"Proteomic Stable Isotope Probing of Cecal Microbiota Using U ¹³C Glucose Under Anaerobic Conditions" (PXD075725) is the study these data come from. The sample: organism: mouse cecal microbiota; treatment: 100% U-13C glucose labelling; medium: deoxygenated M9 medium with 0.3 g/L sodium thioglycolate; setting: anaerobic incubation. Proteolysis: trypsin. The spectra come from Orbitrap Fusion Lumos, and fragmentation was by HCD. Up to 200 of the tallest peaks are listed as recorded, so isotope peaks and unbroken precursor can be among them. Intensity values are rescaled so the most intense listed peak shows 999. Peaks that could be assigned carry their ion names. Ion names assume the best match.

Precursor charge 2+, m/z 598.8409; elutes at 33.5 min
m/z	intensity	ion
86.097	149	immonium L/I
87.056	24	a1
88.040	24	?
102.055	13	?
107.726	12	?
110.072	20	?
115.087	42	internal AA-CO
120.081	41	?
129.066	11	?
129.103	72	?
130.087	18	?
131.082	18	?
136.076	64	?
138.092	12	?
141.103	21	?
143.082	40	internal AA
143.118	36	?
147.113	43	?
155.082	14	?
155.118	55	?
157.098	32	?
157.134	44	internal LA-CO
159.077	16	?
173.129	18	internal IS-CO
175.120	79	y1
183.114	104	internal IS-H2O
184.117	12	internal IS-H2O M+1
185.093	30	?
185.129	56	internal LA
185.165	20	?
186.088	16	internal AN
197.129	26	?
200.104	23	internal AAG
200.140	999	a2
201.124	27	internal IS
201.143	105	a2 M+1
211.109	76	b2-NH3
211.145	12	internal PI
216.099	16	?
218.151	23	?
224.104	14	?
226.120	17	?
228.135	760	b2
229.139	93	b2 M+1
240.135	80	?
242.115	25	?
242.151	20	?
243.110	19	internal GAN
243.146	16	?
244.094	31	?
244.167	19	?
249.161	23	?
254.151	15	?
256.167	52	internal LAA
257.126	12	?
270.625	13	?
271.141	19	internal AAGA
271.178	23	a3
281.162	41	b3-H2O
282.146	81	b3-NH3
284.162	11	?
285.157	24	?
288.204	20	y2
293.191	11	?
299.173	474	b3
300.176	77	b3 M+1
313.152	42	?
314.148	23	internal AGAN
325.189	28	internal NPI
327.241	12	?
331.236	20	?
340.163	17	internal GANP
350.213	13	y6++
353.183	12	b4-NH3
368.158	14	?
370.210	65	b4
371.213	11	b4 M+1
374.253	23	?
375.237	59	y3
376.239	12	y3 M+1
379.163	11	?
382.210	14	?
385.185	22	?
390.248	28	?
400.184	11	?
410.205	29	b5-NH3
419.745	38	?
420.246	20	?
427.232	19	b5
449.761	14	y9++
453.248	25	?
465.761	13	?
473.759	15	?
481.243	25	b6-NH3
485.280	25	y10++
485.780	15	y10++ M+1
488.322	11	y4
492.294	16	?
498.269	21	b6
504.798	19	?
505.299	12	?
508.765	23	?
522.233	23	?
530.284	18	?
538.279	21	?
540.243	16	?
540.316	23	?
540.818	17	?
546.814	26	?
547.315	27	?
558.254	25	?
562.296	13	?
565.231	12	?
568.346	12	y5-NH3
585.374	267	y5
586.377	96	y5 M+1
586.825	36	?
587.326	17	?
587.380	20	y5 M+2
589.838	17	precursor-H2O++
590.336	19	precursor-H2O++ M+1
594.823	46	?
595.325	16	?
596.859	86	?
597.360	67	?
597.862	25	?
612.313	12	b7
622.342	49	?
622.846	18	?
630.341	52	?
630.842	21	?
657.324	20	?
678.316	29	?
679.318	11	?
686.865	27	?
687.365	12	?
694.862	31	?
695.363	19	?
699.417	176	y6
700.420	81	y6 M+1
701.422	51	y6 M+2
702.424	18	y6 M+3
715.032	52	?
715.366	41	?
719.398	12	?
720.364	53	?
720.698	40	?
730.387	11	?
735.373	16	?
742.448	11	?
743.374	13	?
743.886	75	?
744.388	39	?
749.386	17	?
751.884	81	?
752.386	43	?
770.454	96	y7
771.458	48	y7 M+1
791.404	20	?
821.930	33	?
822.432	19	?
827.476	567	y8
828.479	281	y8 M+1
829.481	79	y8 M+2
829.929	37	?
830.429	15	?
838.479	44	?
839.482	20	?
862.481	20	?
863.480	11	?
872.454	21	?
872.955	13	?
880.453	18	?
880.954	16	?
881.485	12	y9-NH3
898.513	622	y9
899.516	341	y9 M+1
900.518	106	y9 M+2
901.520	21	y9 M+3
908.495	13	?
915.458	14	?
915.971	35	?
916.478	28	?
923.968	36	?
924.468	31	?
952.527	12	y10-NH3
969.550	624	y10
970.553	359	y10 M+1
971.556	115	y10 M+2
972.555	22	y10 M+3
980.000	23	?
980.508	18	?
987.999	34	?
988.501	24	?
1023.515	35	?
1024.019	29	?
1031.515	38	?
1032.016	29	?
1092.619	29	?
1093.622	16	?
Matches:
1. NLAAGANPISLR: 99%
Mods: none; Elemental formula: C51H89N17O16; Monoisotopic mass: 1195.6673 Da; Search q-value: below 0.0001; Precursor neutral mass: 1195.667 Da; Stretches of unproven order: N1-L2
Likely also present: AGDYILMDDGK, 2+, precursor 599.28. Ions: 129.066 [b2] | 147.113 [y1] | 244.094 [b3] | 565.231 [y5] | 678.316 [y6] | 791.404 [y7]